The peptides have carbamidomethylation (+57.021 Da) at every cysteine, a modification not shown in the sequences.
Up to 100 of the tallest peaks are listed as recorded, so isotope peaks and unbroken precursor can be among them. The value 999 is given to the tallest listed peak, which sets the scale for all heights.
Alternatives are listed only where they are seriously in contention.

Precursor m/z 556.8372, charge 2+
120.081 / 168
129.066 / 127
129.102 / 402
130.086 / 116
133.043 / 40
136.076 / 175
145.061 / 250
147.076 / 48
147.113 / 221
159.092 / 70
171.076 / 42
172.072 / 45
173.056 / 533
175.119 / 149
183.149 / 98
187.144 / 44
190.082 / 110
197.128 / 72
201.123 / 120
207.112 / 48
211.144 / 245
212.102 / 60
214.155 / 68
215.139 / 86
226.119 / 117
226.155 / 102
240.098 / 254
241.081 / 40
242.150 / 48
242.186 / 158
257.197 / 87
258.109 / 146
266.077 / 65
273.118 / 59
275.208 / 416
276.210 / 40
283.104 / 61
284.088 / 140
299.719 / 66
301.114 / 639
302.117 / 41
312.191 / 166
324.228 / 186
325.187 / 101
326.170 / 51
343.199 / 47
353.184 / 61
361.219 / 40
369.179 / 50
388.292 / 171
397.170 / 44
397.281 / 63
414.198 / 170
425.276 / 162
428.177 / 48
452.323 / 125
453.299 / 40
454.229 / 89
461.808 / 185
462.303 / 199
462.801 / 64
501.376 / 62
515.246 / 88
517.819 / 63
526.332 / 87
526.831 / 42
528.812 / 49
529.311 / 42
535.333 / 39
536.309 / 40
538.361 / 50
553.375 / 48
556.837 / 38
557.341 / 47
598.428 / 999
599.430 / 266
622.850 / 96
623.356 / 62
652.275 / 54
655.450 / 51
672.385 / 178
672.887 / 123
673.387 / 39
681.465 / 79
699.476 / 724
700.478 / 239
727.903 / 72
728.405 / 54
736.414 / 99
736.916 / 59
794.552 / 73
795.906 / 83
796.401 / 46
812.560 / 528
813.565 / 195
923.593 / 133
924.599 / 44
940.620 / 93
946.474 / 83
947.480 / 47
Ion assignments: 147.113 y1, 275.208 y2, 388.292 y3, 501.376 y4, 598.428 y5, 299.719 y5^2, 699.476 y6, 812.560 y7, 940.620 y8, 173.056 b1, 301.114 b2, 414.198 b3, 515.246 b4, 129.102 y1-H2O, 130.086 y1-NH3, 257.197 y2-H2O, 681.465 y6-H2O, 794.552 y7-H2O, 923.593 y8-NH3, 461.808 y8-H2O^2, 462.303 y8-NH3^2, 283.104 b2-H2O, 284.088 b2-NH3, 397.170 b3-NH3, 145.061 a1, 273.118 a2, 556.837 precursor^2, 183.149 int(PL-CO), 187.144 int(LT-CO), 197.128 int(LT-H2O), 211.144 int(PL), 214.155 int(QL-CO), 215.139 int(LT), 242.150 int(QL), 242.186 int(IK), 312.191 int(LTP), 324.228 int(PLI), 325.187 int(QLT-H2O), 343.199 int(QLT), 425.276 int(LTPL), 452.323 int(PLIK), 276.210 y2+i, 302.117 b2+i, 462.801 y8-NH3^2+i, 557.341 precursor^2+i, 599.430 y5+i, 700.478 y6+i, 813.565 y7+i, 924.599 y8-NH3+i
Top hit: (carb)-EQLTPLIKK - fairly confident
Mods: carbamylation on the N-terminus
Calculated monoisotopic mass: 1111.6601 Da
Matched intensity: 70%
Precursor neutral mass: 1111.660 Da

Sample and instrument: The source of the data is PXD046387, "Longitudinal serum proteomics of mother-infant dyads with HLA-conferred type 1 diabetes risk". The specimen is from Homo sapiens. Sample conditions: material: serum; clinical group: HLA-conferred type 1 diabetes risk; time: time of delivery. Protease used: trypsin. Fragmentation by HCD; spectra measured on Q Exactive HF.